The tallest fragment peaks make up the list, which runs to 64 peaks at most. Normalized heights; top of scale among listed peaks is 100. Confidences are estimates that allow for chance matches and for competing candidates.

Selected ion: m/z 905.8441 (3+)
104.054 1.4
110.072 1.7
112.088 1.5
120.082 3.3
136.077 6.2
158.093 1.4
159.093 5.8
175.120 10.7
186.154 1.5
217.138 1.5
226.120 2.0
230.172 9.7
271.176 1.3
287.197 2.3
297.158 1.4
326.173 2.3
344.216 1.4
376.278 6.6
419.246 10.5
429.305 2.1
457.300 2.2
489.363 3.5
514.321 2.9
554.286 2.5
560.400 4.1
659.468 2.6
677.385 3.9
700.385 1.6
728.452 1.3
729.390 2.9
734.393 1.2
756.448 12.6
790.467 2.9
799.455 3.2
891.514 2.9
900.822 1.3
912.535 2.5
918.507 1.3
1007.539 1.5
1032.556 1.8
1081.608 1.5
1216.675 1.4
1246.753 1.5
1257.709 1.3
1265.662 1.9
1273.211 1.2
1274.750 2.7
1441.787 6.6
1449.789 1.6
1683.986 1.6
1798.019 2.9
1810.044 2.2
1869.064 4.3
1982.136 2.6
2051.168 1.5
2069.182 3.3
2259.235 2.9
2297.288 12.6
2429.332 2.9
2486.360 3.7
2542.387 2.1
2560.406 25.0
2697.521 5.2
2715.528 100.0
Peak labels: 104.05 [imm M]; 112.09 [imm R-17]; 136.08 [imm Y]; 158.09 [y1-17]; 175.12 [y1]; 230.17 [tag ion]; 271.18 [y2-17]; 297.16 [internal-PQA]; 344.22 [b2]; 419.25 [y3]; 429.31 [a3]; 457.30 [b3]; 514.32 [b4]; 677.39 [b5]; 734.39 [y6]; 790.47 [b6]; 799.46 [y14(2+)]; 891.51 [b7]; 918.51 [y8]; 1032.56 [y9]; 1216.68 [y11]; 1246.75 [a10]; 1257.71 [b10-17]; 1274.75 [b10]; 1441.79 [y13]; 1683.99 [b14]; 1798.02 [b15]; 1869.06 [b16]; 1982.14 [b17]; 2051.17 [b18-18]; 2069.18 [b18]; 2259.24 [y20]; 2297.29 [b20]; 2429.33 [y22]; 2715.53 [prec]
Sequences that fit: {"[TMT6plex]-GGIGYLTLNRPQALNALSLDMIR": "99%"}
Modifications: a TMT 6/10/11-plex tag on the N-terminus
Molecular formula: C117[13C]4H204N33[15N]O34S
Backbone bonds with an ion: 17 of 22
Protein: 3-hydroxyisobutyryl-CoA hydrolase (H16_A2291, Q0K9D4)
Precursor neutral mass: 2714.510 Da
Order not fixed by the main ion series: L8-N9, P11-Q12, A13-L14, L19-D20, M21-I22

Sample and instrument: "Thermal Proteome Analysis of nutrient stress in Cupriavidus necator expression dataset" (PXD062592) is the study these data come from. Organism(s): Cupriavidus necator H16. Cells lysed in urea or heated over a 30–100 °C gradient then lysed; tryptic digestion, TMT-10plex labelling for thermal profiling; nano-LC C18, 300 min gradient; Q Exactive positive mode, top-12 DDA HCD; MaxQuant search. Sample details: strain: H16; material: cells. Proteins were cut into peptides with trypsin. Mass spectrometer used: Q Exactive. Peaks come from MaxQuant's processed lists, in which most multiply charged fragments are given as 1+.